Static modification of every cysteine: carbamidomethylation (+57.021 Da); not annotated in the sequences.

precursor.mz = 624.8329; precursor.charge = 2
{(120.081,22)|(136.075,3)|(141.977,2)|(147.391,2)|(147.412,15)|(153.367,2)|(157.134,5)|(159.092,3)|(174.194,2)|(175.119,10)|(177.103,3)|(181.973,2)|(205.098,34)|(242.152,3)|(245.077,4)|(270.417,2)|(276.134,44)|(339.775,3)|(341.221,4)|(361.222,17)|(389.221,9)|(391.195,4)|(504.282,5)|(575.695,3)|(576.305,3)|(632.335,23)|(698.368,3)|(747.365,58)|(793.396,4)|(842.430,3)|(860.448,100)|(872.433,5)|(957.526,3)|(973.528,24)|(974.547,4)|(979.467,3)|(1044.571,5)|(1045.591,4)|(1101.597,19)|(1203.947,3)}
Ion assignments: 860.448 y7, 747.365 y6, 276.134 b3, 205.098 b2, 973.528 y8, 632.335 y5, 120.081 imm F, 1101.597 y10, 361.222 a4, 175.119 y1, 389.221 b4, 1044.571 y9, 504.282 y4, 391.195 y3, 177.103 a2, 242.152 int QL
Peptide: FGAILDQLTDR
Est. probability: 99%
Lower-ranked matches: nothing close
Mods: none; Theoretical neutral mass: 1247.6510 Da; Mass error: +0.2 ppm; Bond coverage: 9 of 10; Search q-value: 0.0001; Neutral mass: 1247.651 Da

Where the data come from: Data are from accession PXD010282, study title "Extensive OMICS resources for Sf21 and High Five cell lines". Species listed for the study: Spodoptera frugiperda and Trichoplusia ni. Recorded for this sample: strain: High Five; material: cells; extract: tryptic peptides, high pH reversed-phase prefractionated; method: MaxQuant Andromeda peak list, HCD FTMS. For digestion, trypsin was used. Fragment m/z values are singly charged equivalents where a charge could be assigned, and as recorded otherwise.